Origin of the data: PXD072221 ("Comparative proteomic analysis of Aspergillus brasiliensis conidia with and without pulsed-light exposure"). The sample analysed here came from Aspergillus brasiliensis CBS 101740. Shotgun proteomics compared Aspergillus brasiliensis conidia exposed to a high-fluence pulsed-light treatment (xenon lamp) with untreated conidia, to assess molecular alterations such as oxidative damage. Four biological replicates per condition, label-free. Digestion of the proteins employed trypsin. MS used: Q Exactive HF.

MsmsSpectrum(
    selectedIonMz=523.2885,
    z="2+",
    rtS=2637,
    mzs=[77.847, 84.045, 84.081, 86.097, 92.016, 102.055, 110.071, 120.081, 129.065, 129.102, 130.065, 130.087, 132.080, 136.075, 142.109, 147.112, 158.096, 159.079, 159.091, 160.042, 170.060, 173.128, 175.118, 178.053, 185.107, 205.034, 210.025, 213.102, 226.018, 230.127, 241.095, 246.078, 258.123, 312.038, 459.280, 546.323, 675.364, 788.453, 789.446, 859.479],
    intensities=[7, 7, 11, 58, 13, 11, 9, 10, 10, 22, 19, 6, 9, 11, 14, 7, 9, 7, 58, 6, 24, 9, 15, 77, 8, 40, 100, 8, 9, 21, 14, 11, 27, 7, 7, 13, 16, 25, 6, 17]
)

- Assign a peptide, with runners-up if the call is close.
  WAIESGAALK (prob. 99%)

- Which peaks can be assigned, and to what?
  147.112 y1+, 546.323 y6+, 675.364 y7+, 788.453 y8+, 859.479 y9+, 258.123 b2+, 129.102 y1-H2O+, 130.087 y1-NH3+, 230.127 a2+, 84.045 imm. E-H2O, 84.081 imm. K-NH3, 86.097 imm. L/I, 102.055 imm. E, 159.091 imm. W

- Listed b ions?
  b2.